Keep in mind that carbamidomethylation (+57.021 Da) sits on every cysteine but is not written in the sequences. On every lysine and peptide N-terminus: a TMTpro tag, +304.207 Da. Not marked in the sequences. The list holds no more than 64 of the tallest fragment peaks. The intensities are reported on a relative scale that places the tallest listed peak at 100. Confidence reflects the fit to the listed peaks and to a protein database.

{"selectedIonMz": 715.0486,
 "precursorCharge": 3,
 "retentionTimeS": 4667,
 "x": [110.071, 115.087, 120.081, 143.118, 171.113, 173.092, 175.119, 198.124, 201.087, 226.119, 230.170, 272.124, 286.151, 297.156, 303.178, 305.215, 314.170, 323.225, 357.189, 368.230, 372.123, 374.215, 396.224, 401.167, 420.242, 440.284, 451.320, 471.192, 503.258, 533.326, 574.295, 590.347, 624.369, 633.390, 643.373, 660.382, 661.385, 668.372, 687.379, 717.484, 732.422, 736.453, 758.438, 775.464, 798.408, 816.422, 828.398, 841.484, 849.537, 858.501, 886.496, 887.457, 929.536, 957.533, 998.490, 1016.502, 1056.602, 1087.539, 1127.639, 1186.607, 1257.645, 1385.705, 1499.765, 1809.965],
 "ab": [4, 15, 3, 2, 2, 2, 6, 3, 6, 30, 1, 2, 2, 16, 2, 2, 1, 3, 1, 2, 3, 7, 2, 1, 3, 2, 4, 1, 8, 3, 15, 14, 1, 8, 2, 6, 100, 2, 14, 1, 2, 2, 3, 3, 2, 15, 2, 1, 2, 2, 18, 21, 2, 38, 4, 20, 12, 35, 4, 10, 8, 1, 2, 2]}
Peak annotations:
ion	m/z
internal-LG-CO	143.118
internal-LG	171.113
internal-AE-CO	173.092
y1+	175.119
internal-PQ-CO	198.124
internal-AE	201.087
internal-PQ	226.119
internal-AEA	272.124
y2-NH3+	286.151
internal-APQ	297.156
y2+	303.178
whole tag	305.215
internal-AEL	314.170
y3-NH3+	357.189
y3+	374.215
internal-PQAV	396.224
internal-AEAE	401.167
b1+	420.242
y4+	503.258
b2+	533.326
y5+	574.295
b3+	590.347
a4+	633.390
b4-H2O+	643.373
b4+	661.385
y6+	687.379
b5+	758.438
y7-H2O+	798.408
y7+	816.422
a6+	858.501
b6+	886.496
y8+	887.457
a7+	929.536
b7+	957.533
y9-H2O+	998.490
y9+	1016.502
b8+	1056.602
y10+	1087.539
b9+	1127.639
y11+	1186.607
y12+	1257.645
y13+	1385.705
Top candidate: DLGAPQAVAEAELAEAQR (confidence 99%)
Modifications: only the fixed ones
Molecular formula: C85[13C]7H152N24[15N]2O32
Precursor mass error: -0.1 ppm
Matched intensity: 87%
Cleavages seen: 17 of 17
Protein match: Laminin subunit alpha-5 (Lama5, F1MAN8)
Location: 2328-2345
Species: Rattus norvegicus
Precursor neutral mass: 2142.124 Da
Residues whose order the peaks leave open: none

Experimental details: Taxonomy: Rattus norvegicus. Digest: trypsin. Acquisition was done on Q Exactive HF.